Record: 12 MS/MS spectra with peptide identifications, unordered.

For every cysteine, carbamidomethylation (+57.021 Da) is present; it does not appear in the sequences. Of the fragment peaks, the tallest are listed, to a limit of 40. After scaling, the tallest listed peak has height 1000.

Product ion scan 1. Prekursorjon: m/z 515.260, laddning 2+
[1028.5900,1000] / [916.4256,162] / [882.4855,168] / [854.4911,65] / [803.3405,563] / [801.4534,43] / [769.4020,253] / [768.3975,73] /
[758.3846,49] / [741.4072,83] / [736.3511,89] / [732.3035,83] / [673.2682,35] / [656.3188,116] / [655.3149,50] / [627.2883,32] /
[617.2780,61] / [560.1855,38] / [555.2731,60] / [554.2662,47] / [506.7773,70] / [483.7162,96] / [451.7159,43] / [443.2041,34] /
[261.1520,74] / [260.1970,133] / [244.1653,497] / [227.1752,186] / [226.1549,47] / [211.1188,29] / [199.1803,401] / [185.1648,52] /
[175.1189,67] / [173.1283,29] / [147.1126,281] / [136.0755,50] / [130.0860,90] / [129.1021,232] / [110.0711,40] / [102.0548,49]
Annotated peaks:
147.1126  y1
244.1653  y2
617.2780  y5
732.3035  y6
803.3405  y7
916.4256  y8
227.1752  b2
129.1021  y1-H2O
130.0860  y1-NH3
226.1549  y2-H2O
199.1803  a2
102.0548  imm(E)
Putative peptide: ILADEEDPK (prob. 99%)
Modifications: none; Monoisotopic mass: 1028.5026 Da; Share of listed intensity explained: 48%; Source protein: DNA-directed RNA polymerase subunit (rpb1, B7SNX1); Residues: 31-39; Measured neutral mass: 1028.505 Da

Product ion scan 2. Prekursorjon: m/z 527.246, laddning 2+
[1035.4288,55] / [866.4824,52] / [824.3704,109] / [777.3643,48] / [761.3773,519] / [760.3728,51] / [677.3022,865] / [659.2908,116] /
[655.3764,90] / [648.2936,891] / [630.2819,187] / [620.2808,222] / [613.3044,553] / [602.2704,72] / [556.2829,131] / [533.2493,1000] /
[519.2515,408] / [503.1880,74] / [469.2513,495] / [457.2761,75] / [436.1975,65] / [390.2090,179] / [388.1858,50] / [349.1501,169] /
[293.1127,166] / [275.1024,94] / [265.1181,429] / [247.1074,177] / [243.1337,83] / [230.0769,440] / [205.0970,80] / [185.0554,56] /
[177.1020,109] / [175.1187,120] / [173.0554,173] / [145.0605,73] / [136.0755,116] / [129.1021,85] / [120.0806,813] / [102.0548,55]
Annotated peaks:
175.1187  y1
390.2090  y3
519.2515  y4
648.2936  y5
761.3773  y6
293.1127  b2
630.2819  y5-H2O
275.1024  b2-H2O
388.1858  b3-H2O
102.0548  a1
265.1181  a2
136.0755  imm(Y)
Putative peptide: EYIEETNR (prob. 99%)
Modifications: none; Monoisotopic mass: 1052.4775 Da; Share of listed intensity explained: 34%; Measured neutral mass: 1052.477 Da

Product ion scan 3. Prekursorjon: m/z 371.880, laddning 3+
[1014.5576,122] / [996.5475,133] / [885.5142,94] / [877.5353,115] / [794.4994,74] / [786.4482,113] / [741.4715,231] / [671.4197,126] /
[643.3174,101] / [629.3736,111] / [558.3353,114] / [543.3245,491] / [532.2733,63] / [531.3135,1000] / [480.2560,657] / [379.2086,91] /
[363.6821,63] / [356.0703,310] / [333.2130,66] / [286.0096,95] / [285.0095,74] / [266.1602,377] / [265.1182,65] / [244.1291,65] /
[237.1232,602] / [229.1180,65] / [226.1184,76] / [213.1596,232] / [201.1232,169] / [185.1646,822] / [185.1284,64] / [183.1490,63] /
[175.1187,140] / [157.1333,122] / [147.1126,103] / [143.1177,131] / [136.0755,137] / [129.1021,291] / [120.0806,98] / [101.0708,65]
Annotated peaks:
175.1187  y1
543.3245  y5
671.4197  y6
786.4482  y7
885.5142  y8
1014.5576  y9
229.1180  b2
996.5475  y9-H2O
201.1232  a2
Putative peptide: VEVDKPLASR (prob. 99%)
Modifications: none; Monoisotopic mass: 1112.6190 Da; Share of listed intensity explained: 18%; Measured neutral mass: 1112.618 Da

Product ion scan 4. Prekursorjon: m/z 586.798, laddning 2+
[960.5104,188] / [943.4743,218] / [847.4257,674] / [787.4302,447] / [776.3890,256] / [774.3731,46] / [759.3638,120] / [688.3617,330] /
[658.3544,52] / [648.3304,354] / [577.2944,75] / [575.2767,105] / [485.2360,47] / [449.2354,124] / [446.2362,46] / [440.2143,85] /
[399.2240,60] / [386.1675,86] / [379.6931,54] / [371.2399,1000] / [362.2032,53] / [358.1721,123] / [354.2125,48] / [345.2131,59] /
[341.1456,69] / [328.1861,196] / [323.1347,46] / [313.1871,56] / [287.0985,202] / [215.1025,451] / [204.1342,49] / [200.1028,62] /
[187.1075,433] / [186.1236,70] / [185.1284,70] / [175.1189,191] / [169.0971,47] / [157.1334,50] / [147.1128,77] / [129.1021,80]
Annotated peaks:
147.1128  y1
446.2362  y4
575.2767  y5
688.3617  y6
787.4302  y7
287.0985  b3
386.1675  b4
485.2360  b5
129.1021  y1-H2O
358.1721  a4
Putative peptide: GDNVVLENNAK (prob. 99%)
Modifications: none; Monoisotopic mass: 1171.5833 Da; Share of listed intensity explained: 23%; Source protein: peptidylprolyl isomerase (LOC107773065, A0A1S3Y6Z8); Residues: 282-292; Measured neutral mass: 1171.581 Da

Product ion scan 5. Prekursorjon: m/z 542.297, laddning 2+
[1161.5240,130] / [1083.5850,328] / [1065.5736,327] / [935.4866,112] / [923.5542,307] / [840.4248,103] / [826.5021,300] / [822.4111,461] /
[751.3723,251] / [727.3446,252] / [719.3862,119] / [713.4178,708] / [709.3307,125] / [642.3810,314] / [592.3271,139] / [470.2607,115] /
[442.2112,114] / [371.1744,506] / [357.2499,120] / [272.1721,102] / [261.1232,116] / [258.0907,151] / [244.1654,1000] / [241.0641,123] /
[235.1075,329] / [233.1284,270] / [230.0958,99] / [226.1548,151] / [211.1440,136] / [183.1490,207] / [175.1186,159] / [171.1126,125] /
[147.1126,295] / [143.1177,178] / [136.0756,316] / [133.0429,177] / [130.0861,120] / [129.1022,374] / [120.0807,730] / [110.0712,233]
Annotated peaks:
147.1126  y1
244.1654  y2
357.2499  y3
642.3810  y6
713.4178  y7
826.5021  y8
923.5542  y9
258.0907  b2
371.1744  b3
442.2112  b4
727.3446  b7
840.4248  b8
129.1022  y1-H2O
130.0861  y1-NH3
226.1548  y2-H2O
709.3307  b7-H2O
822.4111  b8-H2O
133.0429  a1
230.0958  a2
1083.5850  parent
143.1177  internal GL-CO
171.1126  internal GL
183.1490  internal PI-CO
211.1440  internal PI
Putative peptide: CPIAGLDIPK (prob. 99%)
Modifications: only the fixed ones; Monoisotopic mass: 1082.5794 Da; Share of listed intensity explained: 65%; Measured neutral mass: 1082.579 Da

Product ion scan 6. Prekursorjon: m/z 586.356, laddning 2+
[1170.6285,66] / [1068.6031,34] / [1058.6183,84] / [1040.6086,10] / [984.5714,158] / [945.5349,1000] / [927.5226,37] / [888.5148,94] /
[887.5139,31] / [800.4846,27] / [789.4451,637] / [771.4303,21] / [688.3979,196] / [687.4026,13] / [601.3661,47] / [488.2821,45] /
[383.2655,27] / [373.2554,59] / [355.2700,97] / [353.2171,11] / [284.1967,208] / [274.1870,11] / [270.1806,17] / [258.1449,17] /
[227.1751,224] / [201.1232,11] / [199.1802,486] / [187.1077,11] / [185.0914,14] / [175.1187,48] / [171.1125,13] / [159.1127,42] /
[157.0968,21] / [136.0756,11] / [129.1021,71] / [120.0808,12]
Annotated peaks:
175.1187  y1
274.1870  y2
373.2554  y3
488.2821  y4
601.3661  y5
688.3979  y6
789.4451  y7
888.5148  y8
945.5349  y9
1058.6183  y10
227.1751  b2
284.1967  b3
383.2655  b4
771.4303  y7-H2O
927.5226  y9-H2O
1040.6086  y10-H2O
199.1802  a2
355.2700  a4
129.1021  internal GV-CO
157.0968  internal GV
171.1125  internal LG
201.1232  internal VT
258.1449  internal GVT
270.1806  internal LGV
Putative peptide: LLGVTSLDVVR (prob. 99%)
Modifications: none; Monoisotopic mass: 1170.6972 Da; Share of listed intensity explained: 89%; Measured neutral mass: 1170.697 Da

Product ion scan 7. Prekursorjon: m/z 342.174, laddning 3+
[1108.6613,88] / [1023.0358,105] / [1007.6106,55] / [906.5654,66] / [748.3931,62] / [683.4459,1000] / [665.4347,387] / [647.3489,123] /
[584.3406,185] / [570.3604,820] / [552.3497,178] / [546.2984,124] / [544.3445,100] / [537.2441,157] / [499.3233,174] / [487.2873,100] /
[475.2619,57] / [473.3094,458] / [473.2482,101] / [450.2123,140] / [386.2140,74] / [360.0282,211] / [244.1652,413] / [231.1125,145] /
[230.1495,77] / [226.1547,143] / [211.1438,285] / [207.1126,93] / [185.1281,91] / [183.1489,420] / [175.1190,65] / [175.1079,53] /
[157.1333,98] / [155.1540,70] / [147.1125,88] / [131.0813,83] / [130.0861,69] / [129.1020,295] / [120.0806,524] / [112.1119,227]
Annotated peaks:
147.1125  y1
475.2619  y4
546.2984  y5
647.3489  y6
748.3931  y7
129.1020  y1-H2O
130.0861  y1-NH3
120.0806  imm(F)
Putative peptide: EFTTADGRK (prob. 90%)
Modifications: none; Monoisotopic mass: 1023.4985 Da; Share of listed intensity explained: 17%; Measured neutral mass: 1023.500 Da

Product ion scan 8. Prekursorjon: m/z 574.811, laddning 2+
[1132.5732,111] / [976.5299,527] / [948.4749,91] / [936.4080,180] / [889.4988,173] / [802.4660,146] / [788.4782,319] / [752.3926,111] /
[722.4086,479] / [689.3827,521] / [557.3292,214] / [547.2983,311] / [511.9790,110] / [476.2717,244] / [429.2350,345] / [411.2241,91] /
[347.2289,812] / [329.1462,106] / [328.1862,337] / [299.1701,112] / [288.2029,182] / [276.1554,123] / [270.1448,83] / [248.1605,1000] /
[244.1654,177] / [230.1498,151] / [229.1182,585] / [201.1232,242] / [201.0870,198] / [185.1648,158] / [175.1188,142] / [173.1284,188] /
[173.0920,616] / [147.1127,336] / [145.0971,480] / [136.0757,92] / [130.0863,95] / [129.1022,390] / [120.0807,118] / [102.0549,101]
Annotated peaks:
147.1127  y1
244.1654  y2
689.3827  y7
802.4660  y8
889.4988  y9
976.5299  y10
173.0920  b2
129.1022  y1-H2O
130.0863  y1-NH3
328.1862  y3-NH3
329.1462  b4-H2O
145.0971  a2
Putative peptide: TASSILGSSTPK (prob. 99%)
Modifications: none; Monoisotopic mass: 1147.6085 Da; Share of listed intensity explained: 36%; Measured neutral mass: 1147.607 Da

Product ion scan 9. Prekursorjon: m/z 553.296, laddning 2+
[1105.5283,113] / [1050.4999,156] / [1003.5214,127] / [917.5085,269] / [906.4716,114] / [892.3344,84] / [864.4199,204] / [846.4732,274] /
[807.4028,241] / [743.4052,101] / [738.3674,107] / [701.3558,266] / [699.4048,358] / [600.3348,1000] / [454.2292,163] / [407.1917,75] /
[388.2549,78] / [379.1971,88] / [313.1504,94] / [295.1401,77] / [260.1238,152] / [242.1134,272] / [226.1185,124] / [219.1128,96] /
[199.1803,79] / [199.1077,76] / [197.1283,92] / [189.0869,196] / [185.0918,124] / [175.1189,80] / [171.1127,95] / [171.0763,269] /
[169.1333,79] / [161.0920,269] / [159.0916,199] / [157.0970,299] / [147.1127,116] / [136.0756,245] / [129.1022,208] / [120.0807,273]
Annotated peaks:
147.1127  y1
388.2549  y3
600.3348  y5
699.4048  y6
846.4732  y7
917.5085  y8
189.0869  b2
260.1238  b3
407.1917  b4
129.1022  y1-H2O
171.0763  b2-H2O
242.1134  b3-H2O
161.0920  a2
379.1971  a4
169.1333  internal VP-CO
197.1283  internal VP
219.1128  internal AF
454.2292  internal PDLQ
120.0807  imm(F)
Putative peptide: TSAFVPDLQK (prob. 99%)
Modifications: none; Monoisotopic mass: 1104.5815 Da; Share of listed intensity explained: 59%; Measured neutral mass: 1104.577 Da

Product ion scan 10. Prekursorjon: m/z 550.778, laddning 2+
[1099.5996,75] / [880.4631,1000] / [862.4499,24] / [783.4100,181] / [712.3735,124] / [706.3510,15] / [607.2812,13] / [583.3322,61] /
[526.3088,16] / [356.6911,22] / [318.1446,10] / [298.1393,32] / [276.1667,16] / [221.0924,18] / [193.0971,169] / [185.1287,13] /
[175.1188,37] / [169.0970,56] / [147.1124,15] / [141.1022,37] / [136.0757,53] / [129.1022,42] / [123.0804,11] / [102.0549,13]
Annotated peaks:
175.1188  y1
276.1667  y2
526.3088  y4
583.3322  y5
712.3735  y6
356.6911  y6++
783.4100  y7
880.4631  y8
221.0924  b2
318.1446  b3
862.4499  y8-H2O
193.0971  a2
141.1022  internal PA-CO
169.0970  internal PA
298.1393  internal PAE
102.0549  imm(E)
136.0757  imm(Y)
Putative peptide: GYPAEGHITR (prob. 99%)
Modifications: none; Monoisotopic mass: 1099.5411 Da; Share of listed intensity explained: 91%; Measured neutral mass: 1099.541 Da

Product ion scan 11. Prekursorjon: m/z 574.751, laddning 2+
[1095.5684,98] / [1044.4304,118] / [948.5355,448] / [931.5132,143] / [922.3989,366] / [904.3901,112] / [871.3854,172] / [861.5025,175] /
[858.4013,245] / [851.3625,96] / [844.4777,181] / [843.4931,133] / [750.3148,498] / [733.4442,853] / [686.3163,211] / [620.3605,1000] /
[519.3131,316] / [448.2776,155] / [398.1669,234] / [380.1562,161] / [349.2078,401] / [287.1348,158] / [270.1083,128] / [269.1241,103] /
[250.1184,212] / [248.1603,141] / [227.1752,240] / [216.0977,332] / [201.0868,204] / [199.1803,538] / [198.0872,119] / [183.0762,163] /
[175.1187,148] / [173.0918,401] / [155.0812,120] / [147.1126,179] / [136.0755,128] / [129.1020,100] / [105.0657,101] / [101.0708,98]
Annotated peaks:
147.1126  y1
871.3854  y7
129.1020  y1-H2O
250.1184  a2
136.0755  imm(Y)
Putative peptide: NYDM(+15.99)AEYVK (prob. 90%)
Modifications: oxidation on M4; Monoisotopic mass: 1147.4856 Da; Share of listed intensity explained: 8%; Measured neutral mass: 1147.487 Da

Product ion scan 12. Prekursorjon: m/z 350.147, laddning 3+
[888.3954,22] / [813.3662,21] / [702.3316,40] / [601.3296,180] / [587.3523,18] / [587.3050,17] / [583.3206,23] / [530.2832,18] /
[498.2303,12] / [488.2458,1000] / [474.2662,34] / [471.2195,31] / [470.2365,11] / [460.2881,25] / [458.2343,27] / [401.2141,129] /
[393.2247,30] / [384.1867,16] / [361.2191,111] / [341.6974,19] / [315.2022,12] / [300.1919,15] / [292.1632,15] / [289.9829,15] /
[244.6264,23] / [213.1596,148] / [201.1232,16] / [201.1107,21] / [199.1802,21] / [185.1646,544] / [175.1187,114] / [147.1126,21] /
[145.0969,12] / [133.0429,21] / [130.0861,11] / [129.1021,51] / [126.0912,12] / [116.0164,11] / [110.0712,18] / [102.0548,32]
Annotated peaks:
175.1187  y1
393.2247  y3
530.2832  y4
587.3050  y5
702.3316  y6
888.3954  y8
813.3662  y7-H2O
133.0429  a1
102.0548  imm(E)
110.0712  imm(H)
Putative peptide: CGEDGHFAR (prob. 90%)
Modifications: only the fixed ones; Monoisotopic mass: 1047.4192 Da; Share of listed intensity explained: 11%; Measured neutral mass: 1047.419 Da

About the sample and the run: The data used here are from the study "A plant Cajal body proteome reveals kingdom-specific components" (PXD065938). The biological source of the sample is Nicotiana benthamiana. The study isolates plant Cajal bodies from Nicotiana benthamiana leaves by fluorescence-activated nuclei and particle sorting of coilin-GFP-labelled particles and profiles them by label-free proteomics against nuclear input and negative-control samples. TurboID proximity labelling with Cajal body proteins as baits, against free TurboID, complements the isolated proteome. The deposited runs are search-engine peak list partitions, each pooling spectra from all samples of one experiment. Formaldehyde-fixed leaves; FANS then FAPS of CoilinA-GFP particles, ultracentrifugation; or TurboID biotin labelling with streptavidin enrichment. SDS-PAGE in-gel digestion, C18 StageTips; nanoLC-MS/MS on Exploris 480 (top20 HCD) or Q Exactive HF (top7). Proteolysis: trypsin. Charge deconvolution was applied to those fragments whose charge was readable.